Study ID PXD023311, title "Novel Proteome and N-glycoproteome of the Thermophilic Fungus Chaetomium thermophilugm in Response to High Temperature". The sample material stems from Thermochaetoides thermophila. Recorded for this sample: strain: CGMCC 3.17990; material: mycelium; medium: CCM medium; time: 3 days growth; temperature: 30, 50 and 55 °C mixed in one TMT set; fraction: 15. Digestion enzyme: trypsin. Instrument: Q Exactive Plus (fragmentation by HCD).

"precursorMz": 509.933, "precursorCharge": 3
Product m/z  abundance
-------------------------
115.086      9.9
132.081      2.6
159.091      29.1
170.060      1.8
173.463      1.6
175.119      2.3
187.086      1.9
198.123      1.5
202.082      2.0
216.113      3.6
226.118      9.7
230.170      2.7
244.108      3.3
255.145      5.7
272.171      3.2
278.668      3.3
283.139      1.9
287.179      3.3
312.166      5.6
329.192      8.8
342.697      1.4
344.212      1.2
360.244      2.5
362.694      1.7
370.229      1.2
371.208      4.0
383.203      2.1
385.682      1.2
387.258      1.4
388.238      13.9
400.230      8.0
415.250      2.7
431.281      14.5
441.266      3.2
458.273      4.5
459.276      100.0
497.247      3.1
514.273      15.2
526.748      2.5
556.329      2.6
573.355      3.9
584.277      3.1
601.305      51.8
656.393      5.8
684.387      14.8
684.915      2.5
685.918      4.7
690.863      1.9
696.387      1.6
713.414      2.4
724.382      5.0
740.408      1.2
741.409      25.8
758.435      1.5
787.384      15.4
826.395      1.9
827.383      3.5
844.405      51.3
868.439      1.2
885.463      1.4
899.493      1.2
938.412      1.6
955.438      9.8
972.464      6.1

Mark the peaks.
y1 (175.119), y2 (272.171), y3 (329.192), y4 (400.230), y5 (514.273), y6 (601.305), y7 (787.384), y8 (844.405), y9 (972.464), b2 (388.238), b3 (459.276), b4 (556.329), b5 (684.387), b6 (741.409), y2-17 (255.145), y3-17 (312.166), y4-17 (383.203), y5-17 (497.247), y6-17 (584.277), y7-17^2+ (385.682), y8-18 (826.395), y8-17 (827.383), y9-17 (955.438), y10-17^2+ (526.748), b2-18 (370.229), b3-18 (441.266), b6-17 (724.382), a2 (360.244), a3 (431.281), a5 (656.393), a6 (713.414), int(PQ-28) (198.123), int(SN) (202.082), int(GW-28) (216.113), int(PQ) (226.118), int(GW) (244.108), int(PQG) (283.139), Imm-W (159.091), cleaved tag (230.170)

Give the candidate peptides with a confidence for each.
(+229.16)-GTAPQGWSNAGPR (confidence 99%)

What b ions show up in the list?
b2, b3, b4, b5 and b6.

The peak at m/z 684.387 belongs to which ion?
Ion: b5. m/z: 684.387. Corresponds to the first 5 residues (GTAPQ), charge 1+.